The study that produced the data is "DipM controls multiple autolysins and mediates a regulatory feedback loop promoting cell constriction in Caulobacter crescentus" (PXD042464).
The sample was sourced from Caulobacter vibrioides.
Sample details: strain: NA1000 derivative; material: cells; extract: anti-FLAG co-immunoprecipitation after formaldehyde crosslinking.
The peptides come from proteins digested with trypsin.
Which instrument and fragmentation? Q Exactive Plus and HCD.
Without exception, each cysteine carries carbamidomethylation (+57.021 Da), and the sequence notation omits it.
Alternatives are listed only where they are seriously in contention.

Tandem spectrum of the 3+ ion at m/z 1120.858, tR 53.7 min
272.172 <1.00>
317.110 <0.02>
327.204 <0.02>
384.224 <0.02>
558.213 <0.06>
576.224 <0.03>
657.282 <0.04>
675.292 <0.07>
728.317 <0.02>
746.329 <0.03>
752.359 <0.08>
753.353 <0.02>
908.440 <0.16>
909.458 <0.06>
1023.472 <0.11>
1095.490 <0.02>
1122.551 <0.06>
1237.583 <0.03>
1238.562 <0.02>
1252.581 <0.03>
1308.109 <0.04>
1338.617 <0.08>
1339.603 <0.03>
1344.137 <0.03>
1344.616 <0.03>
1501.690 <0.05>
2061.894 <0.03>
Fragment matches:
y2+ +PR	272.172
y6+	752.359
y8+ +GV	908.440
y9+ +D	1023.472
y10+ +V	1122.551
y11+ +D	1237.583
y12+ +T	1338.617
y13+ +Y	1501.690
y18+	2061.894
y19++ +K	1095.490
y24++	1308.109
b4+	317.110
b7+ +TSA	576.224
b8+ +V	675.292
b9+ +A	746.329
b7-H2O+	558.213
b8-H2O+	657.282
b9-H2O+	728.317
int AIAA	327.204
ID: GGSDTSAVAIAAAVKGDCDIYTDVDGVYTTDPR (prob. 90%)
Elemental formula: C141H222N38O55S
Calculated monoisotopic mass: 3359.5463 Da
Bonds covered: 14 of 32
Source protein: Aspartokinase (CCNA_00886, A0A0H3C6R1)
Residues whose order the peaks leave open: G1-D4, T5-A7, I10-V14, G16-I20, G26-V27, Y28-D31, P32-R33